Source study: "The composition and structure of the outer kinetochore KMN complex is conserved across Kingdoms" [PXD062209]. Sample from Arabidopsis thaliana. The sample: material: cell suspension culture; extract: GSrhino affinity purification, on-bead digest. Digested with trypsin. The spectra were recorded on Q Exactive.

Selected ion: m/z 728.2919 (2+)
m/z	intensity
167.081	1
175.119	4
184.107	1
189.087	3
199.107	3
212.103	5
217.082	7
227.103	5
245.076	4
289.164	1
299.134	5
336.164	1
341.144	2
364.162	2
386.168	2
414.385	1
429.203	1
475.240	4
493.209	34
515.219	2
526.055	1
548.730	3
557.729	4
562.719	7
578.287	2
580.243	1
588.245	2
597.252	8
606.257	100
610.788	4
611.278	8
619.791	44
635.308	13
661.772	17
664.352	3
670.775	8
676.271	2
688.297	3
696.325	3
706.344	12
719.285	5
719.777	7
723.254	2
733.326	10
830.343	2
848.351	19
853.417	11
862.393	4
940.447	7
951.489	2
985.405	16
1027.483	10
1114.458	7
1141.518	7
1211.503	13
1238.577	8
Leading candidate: DEPEHDEEWNR
Confidence in the match: very strong
Modified residues: none
Chemical formula: C60H82N18O25
Calculated monoisotopic mass: 1454.5699 Da
Precursor mass error: -0.4 ppm
Bond coverage: 9 of 10
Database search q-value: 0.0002
Precursor neutral mass: 1454.569 Da
Order taken from the database: none
Marked peaks: 175.119 y1, 289.164 y2, 475.240 y3, 733.326 y5, 848.351 y6, 985.405 y7, 493.209 y7++, 1114.458 y8, 557.729 y8++, 1211.503 y9, 606.257 y9++, 670.775 y10++, 245.076 b2, 723.254 b6, 830.343 y6-H2O, 548.730 y8-H2O++, 597.252 y9-H2O++, 661.772 y10-H2O++, 217.082 a2, 719.285 precursor-H2O++, 719.777 precursor-NH3++, 199.107 internal-EP-CO, 227.103 internal-EP, 364.162 internal-PEH